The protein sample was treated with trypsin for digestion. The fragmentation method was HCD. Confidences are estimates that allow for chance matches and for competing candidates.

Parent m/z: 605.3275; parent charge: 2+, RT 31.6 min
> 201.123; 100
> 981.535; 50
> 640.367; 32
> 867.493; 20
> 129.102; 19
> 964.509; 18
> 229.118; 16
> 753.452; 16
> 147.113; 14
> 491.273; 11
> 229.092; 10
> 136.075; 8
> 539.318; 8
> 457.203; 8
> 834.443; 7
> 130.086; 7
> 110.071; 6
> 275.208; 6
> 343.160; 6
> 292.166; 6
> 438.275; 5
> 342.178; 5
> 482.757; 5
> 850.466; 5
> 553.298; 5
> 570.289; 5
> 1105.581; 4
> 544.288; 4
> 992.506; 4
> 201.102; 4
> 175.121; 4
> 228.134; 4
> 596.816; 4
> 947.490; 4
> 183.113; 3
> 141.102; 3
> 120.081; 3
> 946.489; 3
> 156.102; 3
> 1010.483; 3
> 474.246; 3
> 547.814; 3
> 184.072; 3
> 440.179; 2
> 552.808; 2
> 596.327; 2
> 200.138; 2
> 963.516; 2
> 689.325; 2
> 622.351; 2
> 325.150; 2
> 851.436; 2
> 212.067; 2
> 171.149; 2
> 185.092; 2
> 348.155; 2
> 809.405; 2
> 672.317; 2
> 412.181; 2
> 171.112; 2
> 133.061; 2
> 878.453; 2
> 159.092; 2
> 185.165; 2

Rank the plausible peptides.
DINNITTYKK
How sure: 0.99

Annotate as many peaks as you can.
147.113: y1+, 275.208: y2+, 438.275: y3+, 539.318: y4+, 640.367: y5+, 753.452: y6+, 867.493: y7+, 981.535: y8+, 491.273: y8++, 547.814: y9++, 229.118: b2+, 343.160: b3+, 457.203: b4+, 570.289: b5+, 129.102: y1-H2O+, 130.086: y1-NH3+, 622.351: y5-H2O+, 850.466: y7-NH3+, 964.509: y8-NH3+, 482.757: y8-NH3++, 325.150: b3-H2O+, 440.179: b4-NH3+, 201.123: a2+, 596.327: prec-H2O++, 596.816: prec-NH3++, 200.138: int. IN-CO, 228.134: int. IN, 229.092: int. NN, 292.166: int. YK, 342.178: int. INN, 136.075: imm Y